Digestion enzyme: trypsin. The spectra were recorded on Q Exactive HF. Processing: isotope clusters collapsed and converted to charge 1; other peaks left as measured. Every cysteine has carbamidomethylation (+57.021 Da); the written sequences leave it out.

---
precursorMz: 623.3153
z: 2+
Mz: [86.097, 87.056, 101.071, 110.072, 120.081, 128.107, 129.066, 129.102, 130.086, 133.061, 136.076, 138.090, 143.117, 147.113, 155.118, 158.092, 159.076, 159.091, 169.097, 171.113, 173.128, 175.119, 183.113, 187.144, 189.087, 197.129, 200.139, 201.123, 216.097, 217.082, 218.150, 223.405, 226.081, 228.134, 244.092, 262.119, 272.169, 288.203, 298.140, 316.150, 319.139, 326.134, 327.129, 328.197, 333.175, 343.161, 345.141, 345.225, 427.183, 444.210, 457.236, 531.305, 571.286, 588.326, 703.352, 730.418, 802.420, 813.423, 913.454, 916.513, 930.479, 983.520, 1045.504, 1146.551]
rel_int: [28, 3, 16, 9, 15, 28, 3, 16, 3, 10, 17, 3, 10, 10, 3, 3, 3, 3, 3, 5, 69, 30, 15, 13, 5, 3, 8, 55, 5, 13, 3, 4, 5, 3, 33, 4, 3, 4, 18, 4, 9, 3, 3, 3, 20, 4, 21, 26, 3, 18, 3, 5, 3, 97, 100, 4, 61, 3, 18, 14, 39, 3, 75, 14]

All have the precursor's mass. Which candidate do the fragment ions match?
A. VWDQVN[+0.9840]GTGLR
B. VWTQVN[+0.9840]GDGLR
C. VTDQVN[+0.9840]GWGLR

Choice C, VTDQVN[+0.9840]GWGLR. Matched b and y ions per candidate: 4 for A, 4 for B and 13 for C.

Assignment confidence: 99%
Identified fragments:
* 175.119 = y1
* 288.203 = y2
* 345.225 = y3
* 531.305 = y4
* 588.326 = y5
* 703.352 = y6
* 802.420 = y7
* 930.479 = y8
* 1045.504 = y9
* 1146.551 = y10
* 201.123 = b2
* 316.150 = b3
* 444.210 = b4
* 158.092 = y1-NH3
* 328.197 = y3-NH3
* 913.454 = y8-NH3
* 183.113 = b2-H2O
* 298.140 = b3-H2O
* 427.183 = b4-NH3
* 173.128 = a2
* 143.117 = internal GL-CO
* 171.113 = internal GL
* 189.087 = internal TD-CO
* 200.139 = internal QV-CO
* 216.097 = internal DQ-CO
* 217.082 = internal TD
* 228.134 = internal QV
* 244.092 = internal DQ
* 327.129 = internal TDQ-H2O
* 343.161 = internal DQV
* 345.141 = internal TDQ
* 86.097 = Imm-L/I
* 101.071 = Imm-Q
* 159.091 = Imm-W